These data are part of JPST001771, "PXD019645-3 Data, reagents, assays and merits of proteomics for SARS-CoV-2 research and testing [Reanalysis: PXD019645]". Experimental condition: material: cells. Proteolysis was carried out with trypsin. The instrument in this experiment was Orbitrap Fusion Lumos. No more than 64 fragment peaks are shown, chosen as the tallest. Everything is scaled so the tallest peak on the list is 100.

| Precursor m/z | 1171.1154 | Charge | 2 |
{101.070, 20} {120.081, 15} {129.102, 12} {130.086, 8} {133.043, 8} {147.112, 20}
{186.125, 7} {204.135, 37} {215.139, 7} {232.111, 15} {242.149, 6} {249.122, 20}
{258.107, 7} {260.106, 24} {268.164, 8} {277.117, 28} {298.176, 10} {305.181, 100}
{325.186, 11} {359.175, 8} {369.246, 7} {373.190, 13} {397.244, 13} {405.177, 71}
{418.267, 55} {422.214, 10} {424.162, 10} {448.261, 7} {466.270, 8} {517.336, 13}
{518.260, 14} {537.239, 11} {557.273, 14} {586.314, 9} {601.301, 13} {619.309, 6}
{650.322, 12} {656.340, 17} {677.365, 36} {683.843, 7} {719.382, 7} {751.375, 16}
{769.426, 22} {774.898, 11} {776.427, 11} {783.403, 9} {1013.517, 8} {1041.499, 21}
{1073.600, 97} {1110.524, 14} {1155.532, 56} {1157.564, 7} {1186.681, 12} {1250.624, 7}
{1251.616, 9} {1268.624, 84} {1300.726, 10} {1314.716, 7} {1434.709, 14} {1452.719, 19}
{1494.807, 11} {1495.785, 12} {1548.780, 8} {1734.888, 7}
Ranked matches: {"FEQLTLDGHNLPSLVC(cam)VITGK": "99%"}
Elemental formula: C104H169N27O32S | Theoretical neutral mass: 2340.2148 Da | Precursor mass error: +0.6 ppm | Intensity explained: 83% | Backbone bonds with an ion: 16 of 20 | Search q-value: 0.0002 | Observed mass: 2340.216 Da
Annotated peaks: 147.11 = y1 | 204.14 = y2 | 305.18 = y3 | 418.27 = y4 | 517.34 = y5 | 677.37 = y6 | 776.43 = y7 | 1073.60 = y10 | 1186.68 = y11 | 1300.73 = y12 | 1494.81 = y14 | 277.12 = b2 | 405.18 = b3 | 518.26 = b4 | 619.31 = b5 | 1041.50 = b9 | 1155.53 = b10 | 1268.62 = b11 | 1452.72 = b13 | 783.40 = b14++ | 129.10 = y1-H2O | 130.09 = y1-NH3 | 186.13 = y2-H2O | 601.30 = b5-H2O | 1250.62 = b11-H2O | 1434.71 = b13-H2O | 1548.78 = b14-NH3 | 249.12 = a2 | 215.14 = int LT | 232.11 = int VC(cam)-CO | 242.15 = int QL | 258.11 = int EQ | 260.11 = int VC(cam) | 298.18 = int LPS | 325.19 = int NLP | 359.18 = int VC(cam)V | 373.19 = int LVC(cam) | 397.24 = int PSLV | 422.21 = int GHNL | 557.27 = int PSLVC(cam) | 656.34 = int PSLVC(cam)V | 101.07 = imm(Q) | 120.08 = imm(F) | 133.04 = imm(C(cam))